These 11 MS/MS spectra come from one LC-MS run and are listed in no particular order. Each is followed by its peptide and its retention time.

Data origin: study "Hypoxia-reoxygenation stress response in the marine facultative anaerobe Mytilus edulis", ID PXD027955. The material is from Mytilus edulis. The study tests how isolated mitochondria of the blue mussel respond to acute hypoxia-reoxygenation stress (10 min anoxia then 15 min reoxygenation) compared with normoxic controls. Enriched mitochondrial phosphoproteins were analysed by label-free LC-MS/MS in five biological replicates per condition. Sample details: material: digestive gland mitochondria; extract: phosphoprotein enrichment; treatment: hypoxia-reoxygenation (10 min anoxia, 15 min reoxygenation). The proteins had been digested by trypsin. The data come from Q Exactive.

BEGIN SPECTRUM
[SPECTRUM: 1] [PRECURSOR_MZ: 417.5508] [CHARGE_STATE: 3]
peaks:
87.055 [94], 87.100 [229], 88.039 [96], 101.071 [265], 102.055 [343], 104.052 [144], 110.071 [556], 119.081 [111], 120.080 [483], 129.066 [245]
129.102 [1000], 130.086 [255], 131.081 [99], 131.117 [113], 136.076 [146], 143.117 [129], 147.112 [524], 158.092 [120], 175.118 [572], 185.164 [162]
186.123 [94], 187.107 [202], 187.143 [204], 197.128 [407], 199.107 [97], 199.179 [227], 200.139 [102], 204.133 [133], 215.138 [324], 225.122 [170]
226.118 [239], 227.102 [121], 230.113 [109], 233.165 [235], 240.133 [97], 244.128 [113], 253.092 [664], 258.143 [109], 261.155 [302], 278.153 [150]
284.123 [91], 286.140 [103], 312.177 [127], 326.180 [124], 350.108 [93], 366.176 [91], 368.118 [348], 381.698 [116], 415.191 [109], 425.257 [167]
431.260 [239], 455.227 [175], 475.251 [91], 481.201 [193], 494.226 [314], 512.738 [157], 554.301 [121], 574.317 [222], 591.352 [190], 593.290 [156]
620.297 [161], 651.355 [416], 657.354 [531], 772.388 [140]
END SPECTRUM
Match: IIDHDPEGLNK
P(correct): 99%
Alternative assignments: -
Peak labels:
- 129.102: y1-18
- 110.071: Imm-H
- 657.354: y6
- 147.112: y1
- 368.118: internal DHD
- 102.055: Imm-E
- 261.155: y2
- 130.086: y1-17
- 431.260: y4
- 199.179: a2
- 481.201: internal IDHD
- 455.227: y8^2
- 512.738: y9^2
- 772.388: y7
- 244.128: y2-17
- 131.081: y2^2
- 240.133: b4^2
- 88.039: Imm-D
- 87.055: Imm-N
- 284.123: internal PEG
- 366.176: internal IDH
Retention time: 37.1 min

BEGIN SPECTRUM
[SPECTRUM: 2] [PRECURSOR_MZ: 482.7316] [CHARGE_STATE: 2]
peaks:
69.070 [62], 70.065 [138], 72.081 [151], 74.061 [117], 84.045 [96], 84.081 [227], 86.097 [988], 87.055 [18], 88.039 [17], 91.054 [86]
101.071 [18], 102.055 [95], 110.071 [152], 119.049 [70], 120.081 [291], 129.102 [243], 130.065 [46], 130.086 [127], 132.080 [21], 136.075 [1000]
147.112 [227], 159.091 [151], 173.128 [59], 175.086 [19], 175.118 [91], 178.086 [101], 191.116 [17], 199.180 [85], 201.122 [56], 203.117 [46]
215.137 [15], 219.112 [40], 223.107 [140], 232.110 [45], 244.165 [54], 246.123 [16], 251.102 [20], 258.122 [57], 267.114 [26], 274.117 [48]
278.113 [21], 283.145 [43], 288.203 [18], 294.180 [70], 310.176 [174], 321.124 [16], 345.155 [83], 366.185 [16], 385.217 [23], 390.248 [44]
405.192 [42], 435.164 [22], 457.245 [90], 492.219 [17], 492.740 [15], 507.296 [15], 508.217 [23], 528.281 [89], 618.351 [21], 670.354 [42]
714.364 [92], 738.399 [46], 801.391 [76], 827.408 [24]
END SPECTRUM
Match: YSWAFYK
P(correct): 99%
Alternative assignments: -
Peak labels:
- 136.075: Imm-Y
- 120.081: Imm-F
- 129.102: y1-18
- 84.081: Imm-K-17
- 147.112: y1
- 310.176: y2
- 159.091: Imm-W
- 223.107: a2
- 130.086: y1-17
- 714.364: y5
- 457.245: y3
- 528.281: y4
- 345.155: internal SWA
- 801.391: y6
- 405.192: internal WAF
- 508.217: b4
- 251.102: b2
Retention time: 85.5 min

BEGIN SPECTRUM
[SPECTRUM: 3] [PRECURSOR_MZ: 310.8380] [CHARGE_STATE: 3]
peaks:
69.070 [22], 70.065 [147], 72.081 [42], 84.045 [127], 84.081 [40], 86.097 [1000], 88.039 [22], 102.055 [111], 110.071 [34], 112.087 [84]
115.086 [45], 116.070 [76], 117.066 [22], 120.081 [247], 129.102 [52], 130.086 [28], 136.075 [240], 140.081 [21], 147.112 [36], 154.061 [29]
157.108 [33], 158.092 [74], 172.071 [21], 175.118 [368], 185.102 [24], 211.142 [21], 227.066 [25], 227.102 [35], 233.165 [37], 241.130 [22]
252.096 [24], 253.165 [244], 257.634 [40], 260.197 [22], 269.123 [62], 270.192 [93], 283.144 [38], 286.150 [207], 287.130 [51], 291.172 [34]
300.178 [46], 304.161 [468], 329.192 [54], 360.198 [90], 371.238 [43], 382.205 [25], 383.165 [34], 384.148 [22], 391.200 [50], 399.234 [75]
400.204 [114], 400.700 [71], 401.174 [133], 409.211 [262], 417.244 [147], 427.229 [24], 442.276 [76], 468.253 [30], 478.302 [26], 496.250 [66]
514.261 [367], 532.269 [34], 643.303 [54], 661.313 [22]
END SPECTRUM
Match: LREDLER
P(correct): 90%
Alternative assignments: -
Peak labels:
- 86.097: Imm-L/I
- 304.161: y2
- 175.118: y1
- 514.261: b4
- 409.211: y6^2
- 253.165: b2-17
- 286.150: y2-18
- 417.244: y3
- 401.174: internal RED
- 84.045: Imm-E-18
- 400.204: y6-18^2
- 102.055: Imm-E
- 270.192: b2
- 112.087: Imm-R-17
- 399.234: b3
- 158.092: y1-17
- 400.700: y6-17^2
- 496.250: b4-18
- 643.303: y5-18
- 287.130: y2-17
- 371.238: a3
- 257.634: b4^2
- 532.269: y4
- 383.165: internal RED-18
- 157.108: y1-18
- 382.205: b3-17
- 88.039: Imm-D
- 661.313: y5
Retention time: 23.8 min

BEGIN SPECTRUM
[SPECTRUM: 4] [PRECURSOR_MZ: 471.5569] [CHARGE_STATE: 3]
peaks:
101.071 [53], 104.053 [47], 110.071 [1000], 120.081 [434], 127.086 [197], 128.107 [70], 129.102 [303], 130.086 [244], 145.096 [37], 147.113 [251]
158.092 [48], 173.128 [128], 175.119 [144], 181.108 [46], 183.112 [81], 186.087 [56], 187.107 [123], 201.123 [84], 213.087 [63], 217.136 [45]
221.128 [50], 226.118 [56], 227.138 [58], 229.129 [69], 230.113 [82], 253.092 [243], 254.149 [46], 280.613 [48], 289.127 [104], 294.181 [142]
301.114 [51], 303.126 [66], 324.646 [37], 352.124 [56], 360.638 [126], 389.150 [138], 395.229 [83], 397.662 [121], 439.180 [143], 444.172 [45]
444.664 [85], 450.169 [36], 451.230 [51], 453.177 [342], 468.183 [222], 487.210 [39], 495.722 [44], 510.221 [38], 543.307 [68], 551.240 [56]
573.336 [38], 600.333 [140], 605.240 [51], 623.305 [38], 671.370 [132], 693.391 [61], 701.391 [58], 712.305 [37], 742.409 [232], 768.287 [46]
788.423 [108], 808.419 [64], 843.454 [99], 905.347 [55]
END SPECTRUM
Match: HDTNHDGQITFK
P(correct): 99%
Alternative assignments: -
Peak labels:
- 110.071: Imm-H
- 120.081: Imm-F
- 453.177: b8^2
- 129.102: y1-18
- 147.113: y1
- 130.086: y1-17
- 253.092: b2
- 468.183: b4
- 294.181: y2
- 389.150: b7^2
- 360.638: b6^2
- 444.664: b8-17^2
- 395.229: y3
- 303.126: b5^2
- 808.419: y7
- 693.391: y6
- 551.240: b10-18^2
- 186.087: internal GQ
- 352.124: b6-17^2
- 905.347: b8
- 101.071: Imm-Q
- 301.114: internal DGQ
- 605.240: b5
- 158.092: internal GQ-28
- 444.172: b8-18^2
- 450.169: b4-18
Retention time: 25.5 min

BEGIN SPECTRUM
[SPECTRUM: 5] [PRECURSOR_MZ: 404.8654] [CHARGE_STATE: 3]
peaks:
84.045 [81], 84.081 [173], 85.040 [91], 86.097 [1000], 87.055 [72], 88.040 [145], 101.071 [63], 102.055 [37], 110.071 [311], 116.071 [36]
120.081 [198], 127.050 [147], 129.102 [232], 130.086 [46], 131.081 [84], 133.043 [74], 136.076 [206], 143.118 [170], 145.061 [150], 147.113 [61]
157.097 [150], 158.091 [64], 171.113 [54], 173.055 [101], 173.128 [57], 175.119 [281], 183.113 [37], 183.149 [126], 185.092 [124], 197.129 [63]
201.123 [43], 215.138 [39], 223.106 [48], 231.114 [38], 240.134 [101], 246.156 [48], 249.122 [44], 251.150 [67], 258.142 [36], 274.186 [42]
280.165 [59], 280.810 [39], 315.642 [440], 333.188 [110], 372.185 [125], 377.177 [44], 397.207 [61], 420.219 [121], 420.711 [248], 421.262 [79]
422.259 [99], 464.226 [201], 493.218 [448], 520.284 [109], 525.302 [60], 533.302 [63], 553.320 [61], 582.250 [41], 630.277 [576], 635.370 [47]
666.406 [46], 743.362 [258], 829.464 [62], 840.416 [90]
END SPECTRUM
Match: DGLSPLHC[+57.0215]SAR
P(correct): 99%
Alternative assignments: -
Peak labels:
- 86.097: Imm-L/I
- 630.277: y5
- 493.218: y4
- 315.642: y5^2
- 110.071: Imm-H
- 175.119: y1
- 743.362: y6
- 420.711: y7^2
- 464.226: y8^2
- 143.118: internal GL-28
- 157.097: internal SP-28
- 145.061: a2
- 88.040: a1
- 372.185: y6^2
- 185.092: internal SP
- 333.188: y3
- 173.055: b2
- 840.416: y7
- 133.043: Imm-C(cam)
- 251.150: internal LH
- 158.091: y1-17
- 173.128: internal LS-28
- 171.113: internal GL
- 246.156: y2
- 201.123: internal LS
- 183.113: internal LS-18
- 258.142: a3
Retention time: 43.9 min

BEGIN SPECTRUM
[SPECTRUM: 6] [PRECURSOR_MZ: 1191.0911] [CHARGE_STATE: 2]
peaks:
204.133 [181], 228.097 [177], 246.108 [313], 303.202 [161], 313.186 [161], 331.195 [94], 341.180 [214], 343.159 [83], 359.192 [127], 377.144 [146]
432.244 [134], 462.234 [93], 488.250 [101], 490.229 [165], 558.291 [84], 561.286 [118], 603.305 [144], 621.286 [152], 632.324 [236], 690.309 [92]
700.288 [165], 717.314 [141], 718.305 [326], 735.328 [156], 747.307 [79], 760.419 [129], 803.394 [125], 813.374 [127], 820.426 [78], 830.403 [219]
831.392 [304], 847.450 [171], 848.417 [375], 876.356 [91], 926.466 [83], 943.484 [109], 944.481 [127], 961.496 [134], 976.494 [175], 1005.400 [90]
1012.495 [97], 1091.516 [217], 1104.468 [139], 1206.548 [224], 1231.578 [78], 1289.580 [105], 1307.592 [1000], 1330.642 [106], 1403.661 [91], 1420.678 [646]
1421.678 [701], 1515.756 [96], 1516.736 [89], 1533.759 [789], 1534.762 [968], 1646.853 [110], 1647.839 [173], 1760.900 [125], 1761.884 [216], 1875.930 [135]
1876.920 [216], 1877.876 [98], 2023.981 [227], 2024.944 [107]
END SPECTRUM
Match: SGTIFDNILITDDESKAEEVGK
P(correct): 99%
Alternative assignments: -
Peak labels:
- 1307.592: y12
- 1534.762: y14 13C
- 1533.759: y14
- 1421.678: y13 13C
- 1420.678: y13
- 848.417: b8
- 718.305: b7-17
- 246.108: b3
- 831.392: b8-17
- 632.324: y6
- 1206.548: y11
- 830.403: b8-18
- 1091.516: y10
- 1876.920: y17 13C
- 341.180: b4-18
- 204.133: y2
- 228.097: b3-18
- 976.494: y9
- 847.450: y8
- 490.229: internal IFDN
- 303.202: y3
- 735.328: b7
- 621.286: b6
- 377.144: internal FDN
- 717.314: b7-18
- 1875.930: y17
- 432.244: y4
- 961.496: b9
- 760.419: y7
- 359.192: b4
- 944.481: b9-18 13C
- 1760.900: y16
- 561.286: y5
- 1646.853: y15
- 943.484: b9-18
- 1289.580: y12-18
- 488.250: b5-18
- 1515.756: y14-18
- 331.195: a4
- 1403.661: y13-17
- 343.159: internal DNI
Retention time: 121.4 min

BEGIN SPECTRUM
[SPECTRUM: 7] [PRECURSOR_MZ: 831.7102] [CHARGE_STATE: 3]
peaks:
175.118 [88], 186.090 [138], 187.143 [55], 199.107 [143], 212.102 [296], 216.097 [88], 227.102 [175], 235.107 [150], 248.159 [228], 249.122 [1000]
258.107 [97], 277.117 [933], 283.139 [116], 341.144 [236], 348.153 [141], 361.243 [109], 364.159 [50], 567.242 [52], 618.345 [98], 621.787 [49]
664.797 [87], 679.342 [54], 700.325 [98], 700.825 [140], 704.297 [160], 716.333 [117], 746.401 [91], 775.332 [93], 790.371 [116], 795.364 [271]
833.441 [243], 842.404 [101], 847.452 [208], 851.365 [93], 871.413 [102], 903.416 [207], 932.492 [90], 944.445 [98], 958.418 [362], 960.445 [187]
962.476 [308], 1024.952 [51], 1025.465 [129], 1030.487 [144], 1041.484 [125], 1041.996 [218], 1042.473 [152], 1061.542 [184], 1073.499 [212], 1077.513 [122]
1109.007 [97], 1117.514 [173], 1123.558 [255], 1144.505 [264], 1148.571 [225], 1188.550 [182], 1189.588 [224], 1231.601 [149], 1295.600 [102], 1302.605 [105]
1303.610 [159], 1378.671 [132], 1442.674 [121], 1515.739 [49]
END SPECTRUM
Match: FEAPENPEHFM[+15.9949]SVDTQQELTK
P(correct): 99%
Alternative assignments: -
Peak labels:
- 249.122: a2
- 277.117: b2
- 962.476: y8
- 212.102: internal NP
- 341.144: internal PEN
- 248.159: y2
- 1148.571: y10
- 1073.499: y18^2
- 847.452: y7
- 903.416: y15^2
- 960.445: y16^2
- 1061.542: y9
- 227.102: internal PE
- 704.297: internal PENPEH
- 199.107: internal PE-28
- 348.153: b3
- 1378.671: y12-64
- 1041.484: y18-64^2
- 1442.674: y12
- 790.371: y13^2
- 361.243: y3
- 871.413: y15-64^2
- 1295.600: y11
- 618.345: y5
- 1109.007: y19^2
- 258.107: internal QE
- 746.401: y6
- 567.242: internal PENPE
- 1024.952: y17^2
- 364.159: internal PEH
- 1515.739: y13-64
Another precursor seems to contribute: DFPNASSTYC[+57.0215]STLAK, 2+, precursor 831.38. Ions: y6 679.342, y7 842.404, y9 1030.487, y10 1117.514, y11 1188.550
Retention time: 79.1 min

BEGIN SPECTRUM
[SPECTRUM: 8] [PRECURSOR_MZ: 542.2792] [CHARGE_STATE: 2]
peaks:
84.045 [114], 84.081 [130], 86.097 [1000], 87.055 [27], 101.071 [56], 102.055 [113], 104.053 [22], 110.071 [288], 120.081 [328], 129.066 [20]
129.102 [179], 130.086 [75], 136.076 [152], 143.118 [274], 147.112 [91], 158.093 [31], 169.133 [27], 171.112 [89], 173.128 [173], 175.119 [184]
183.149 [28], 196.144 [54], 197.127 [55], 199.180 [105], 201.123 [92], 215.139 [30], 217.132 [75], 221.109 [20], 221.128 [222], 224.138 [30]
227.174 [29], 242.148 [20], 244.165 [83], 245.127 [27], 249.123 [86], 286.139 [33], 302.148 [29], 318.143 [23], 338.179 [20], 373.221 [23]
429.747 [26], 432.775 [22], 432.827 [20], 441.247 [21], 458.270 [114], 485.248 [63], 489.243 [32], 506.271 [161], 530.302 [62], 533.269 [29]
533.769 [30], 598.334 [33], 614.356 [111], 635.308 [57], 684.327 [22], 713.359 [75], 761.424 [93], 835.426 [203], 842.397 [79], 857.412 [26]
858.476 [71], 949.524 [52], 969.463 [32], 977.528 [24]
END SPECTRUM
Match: QLEDIFYR
P(correct): 99%
Alternative assignments: -
Peak labels:
- 86.097: Imm-L/I
- 120.081: Imm-F
- 175.119: y1
- 136.076: Imm-Y
- 84.045: Imm-E-18
- 102.055: Imm-E
- 842.397: y6
- 713.359: y5
- 485.248: y3
- 101.071: a1
- 598.334: y4
- 158.093: y1-17
- 224.138: b2-18
- 533.769: prec-17^2
- 533.269: prec-18^2
- 242.148: b2
- 338.179: y2
Retention time: 94.7 min

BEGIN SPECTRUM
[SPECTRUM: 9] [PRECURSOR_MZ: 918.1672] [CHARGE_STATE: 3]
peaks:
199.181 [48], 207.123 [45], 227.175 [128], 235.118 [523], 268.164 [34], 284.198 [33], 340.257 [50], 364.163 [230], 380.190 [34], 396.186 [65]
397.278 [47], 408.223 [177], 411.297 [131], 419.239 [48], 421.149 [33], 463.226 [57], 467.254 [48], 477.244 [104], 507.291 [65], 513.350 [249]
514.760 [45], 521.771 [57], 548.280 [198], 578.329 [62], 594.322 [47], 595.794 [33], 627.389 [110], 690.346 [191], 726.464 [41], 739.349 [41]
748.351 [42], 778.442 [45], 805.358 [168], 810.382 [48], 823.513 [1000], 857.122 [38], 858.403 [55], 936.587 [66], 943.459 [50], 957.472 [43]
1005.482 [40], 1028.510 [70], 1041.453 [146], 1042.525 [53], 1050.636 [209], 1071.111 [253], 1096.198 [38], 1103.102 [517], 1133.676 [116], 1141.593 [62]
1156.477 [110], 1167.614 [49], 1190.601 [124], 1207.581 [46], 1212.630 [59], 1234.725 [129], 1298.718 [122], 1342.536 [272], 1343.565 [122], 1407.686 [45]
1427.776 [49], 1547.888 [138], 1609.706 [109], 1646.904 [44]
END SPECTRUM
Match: LAPHEPPNSVVALETM[+15.9949]NLPVNPIKR
P(correct): 99%
Alternative assignments: -
Peak labels:
- 823.513: y7
- 235.118: internal PH
- 1103.102: y20^2
- 513.350: y4
- 1050.636: y9
- 548.280: b5
- 408.223: internal PVNP
- 1547.888: y14-64
- 1234.725: y11-64
- 1298.718: y11
- 1133.676: y10-64
- 627.389: y5
- 936.587: y8
- 396.186: internal PPNS
- 1141.593: b11
- 1212.630: b12
- 463.226: b9-18^2
- 521.771: b10^2
- 1042.525: b10
- 943.459: b9
- 1427.776: y12
- 1167.614: y21^2
- 419.239: b4
- 594.322: internal PPNSVV
- 207.123: internal PH-28
- 726.464: y6
- 284.198: internal VAL
Retention time: 86.2 min

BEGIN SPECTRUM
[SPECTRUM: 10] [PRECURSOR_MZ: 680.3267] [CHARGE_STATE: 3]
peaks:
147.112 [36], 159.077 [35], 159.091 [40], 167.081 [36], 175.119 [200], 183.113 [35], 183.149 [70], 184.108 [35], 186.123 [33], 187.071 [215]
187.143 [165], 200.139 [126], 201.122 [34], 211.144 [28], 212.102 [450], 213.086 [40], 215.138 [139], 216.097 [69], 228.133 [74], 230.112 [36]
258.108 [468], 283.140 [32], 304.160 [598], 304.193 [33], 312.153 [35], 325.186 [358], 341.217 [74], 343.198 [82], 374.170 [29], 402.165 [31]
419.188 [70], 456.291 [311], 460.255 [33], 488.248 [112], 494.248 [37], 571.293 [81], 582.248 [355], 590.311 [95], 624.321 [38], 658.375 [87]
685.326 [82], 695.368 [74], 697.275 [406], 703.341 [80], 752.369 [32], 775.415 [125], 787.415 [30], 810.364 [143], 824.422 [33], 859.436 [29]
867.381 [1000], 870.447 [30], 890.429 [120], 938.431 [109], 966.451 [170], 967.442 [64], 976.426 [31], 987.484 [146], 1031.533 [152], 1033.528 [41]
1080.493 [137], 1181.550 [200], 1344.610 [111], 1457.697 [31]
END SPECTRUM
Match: ADALPNIYTNVGLDYDER
P(correct): 99%
Alternative assignments: -
Peak labels:
- 867.381: y7
- 304.160: y2
- 258.108: b3
- 212.102: internal PN
- 697.275: y5
- 325.186: internal LPN
- 582.248: y4
- 187.071: b2
- 175.119: y1
- 1181.550: y10
- 966.451: y8
- 810.364: y6
- 1080.493: y9
- 200.139: internal NI-28
- 488.248: internal PNIY
- 1344.610: y11
- 703.341: internal PNIYTN
- 695.368: b7
- 228.133: internal NI
- 419.188: y3
- 183.149: internal LP-28
- 216.097: internal TN
- 230.112: a3
- 159.077: a2
- 184.108: internal PN-28
- 1457.697: y12
- 402.165: y3-17
- 211.144: internal LP
Retention time: 113.9 min

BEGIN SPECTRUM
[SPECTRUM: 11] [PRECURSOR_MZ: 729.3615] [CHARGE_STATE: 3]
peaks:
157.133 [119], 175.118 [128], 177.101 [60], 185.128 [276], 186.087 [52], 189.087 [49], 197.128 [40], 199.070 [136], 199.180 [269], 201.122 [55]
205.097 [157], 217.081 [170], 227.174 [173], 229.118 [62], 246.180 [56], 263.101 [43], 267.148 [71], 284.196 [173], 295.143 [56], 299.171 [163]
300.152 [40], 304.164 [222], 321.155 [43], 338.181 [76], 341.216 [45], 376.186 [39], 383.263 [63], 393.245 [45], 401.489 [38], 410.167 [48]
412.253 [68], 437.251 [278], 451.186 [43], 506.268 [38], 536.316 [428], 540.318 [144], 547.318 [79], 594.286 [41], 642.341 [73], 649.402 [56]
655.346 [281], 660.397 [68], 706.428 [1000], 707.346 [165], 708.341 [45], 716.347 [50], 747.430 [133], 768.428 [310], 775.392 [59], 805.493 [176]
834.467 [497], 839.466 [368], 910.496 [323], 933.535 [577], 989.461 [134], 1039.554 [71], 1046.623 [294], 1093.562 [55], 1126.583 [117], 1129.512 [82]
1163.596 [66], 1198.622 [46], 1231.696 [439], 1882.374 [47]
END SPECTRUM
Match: IAVVAM[+15.9949]DGSEASEAALDFFVK
P(correct): 99%
Alternative assignments: -
Peak labels:
- 839.466: y7
- 910.496: y8
- 768.428: y6
- 655.346: y5
- 185.128: b2
- 284.196: b3
- 707.346: y13^2
- 540.318: y4
- 989.461: b10
- 157.133: a2
- 1126.583: y10
- 1129.512: b12-18
- 1039.554: y9
- 383.263: b4
- 246.180: y2
- 410.167: internal DFF
- 341.216: internal AVVA
- 393.245: y3
- 197.128: y3^2
- 300.152: internal ALD
- 376.186: internal LDF
Retention time: 135.1 min